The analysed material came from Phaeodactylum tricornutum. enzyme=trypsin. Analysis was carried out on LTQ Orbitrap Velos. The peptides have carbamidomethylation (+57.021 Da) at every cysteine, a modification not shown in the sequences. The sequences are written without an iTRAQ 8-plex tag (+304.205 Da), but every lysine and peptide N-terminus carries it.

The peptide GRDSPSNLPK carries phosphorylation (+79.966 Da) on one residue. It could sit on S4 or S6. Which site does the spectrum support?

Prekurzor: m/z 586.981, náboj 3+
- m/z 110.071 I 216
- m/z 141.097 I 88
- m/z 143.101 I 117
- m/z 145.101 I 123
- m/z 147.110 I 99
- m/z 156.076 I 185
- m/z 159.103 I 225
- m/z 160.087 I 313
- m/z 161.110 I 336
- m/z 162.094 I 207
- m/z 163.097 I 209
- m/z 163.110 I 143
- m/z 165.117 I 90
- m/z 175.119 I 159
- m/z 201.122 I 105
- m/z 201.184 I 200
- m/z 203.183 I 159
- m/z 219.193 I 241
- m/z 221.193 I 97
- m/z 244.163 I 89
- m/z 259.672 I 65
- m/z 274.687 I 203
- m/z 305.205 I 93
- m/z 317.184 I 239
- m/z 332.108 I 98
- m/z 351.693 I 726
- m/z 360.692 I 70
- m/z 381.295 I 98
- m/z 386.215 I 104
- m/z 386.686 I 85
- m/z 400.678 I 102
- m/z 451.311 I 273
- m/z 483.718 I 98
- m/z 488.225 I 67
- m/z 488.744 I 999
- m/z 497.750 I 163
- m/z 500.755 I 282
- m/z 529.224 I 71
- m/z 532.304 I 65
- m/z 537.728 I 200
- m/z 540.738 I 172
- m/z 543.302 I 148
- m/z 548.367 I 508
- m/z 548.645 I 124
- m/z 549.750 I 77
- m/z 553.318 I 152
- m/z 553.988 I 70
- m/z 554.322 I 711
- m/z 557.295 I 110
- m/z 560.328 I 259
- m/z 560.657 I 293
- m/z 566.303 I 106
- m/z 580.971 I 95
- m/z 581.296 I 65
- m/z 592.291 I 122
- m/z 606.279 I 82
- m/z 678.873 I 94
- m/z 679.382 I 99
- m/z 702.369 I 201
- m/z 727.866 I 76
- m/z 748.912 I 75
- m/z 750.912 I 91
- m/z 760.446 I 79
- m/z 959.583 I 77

Modification site S4, peptide GRDS[Phospho]PSNLPK. The signal assigned to b4++ at 400.678 and y6+ at 959.583 is compatible with S4 and not with S6.

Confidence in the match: 0.99
Ion assignments:
351.693,b4-H3PO4++
554.322,precursor-H3PO4+++
548.367,y2+
500.755,b7-H3PO4++
451.311,y1+
317.184,b3++
274.687,y2++
702.369,b4-H3PO4+
540.738,b7-H2O++
557.295,b8-H3PO4++
400.678,b4++
483.718,b6-H2O++
580.971,precursor-H2O+++
606.279,b8++
549.750,b7++
959.583,y6+
259.672,b2++
581.296,precursor-NH3+++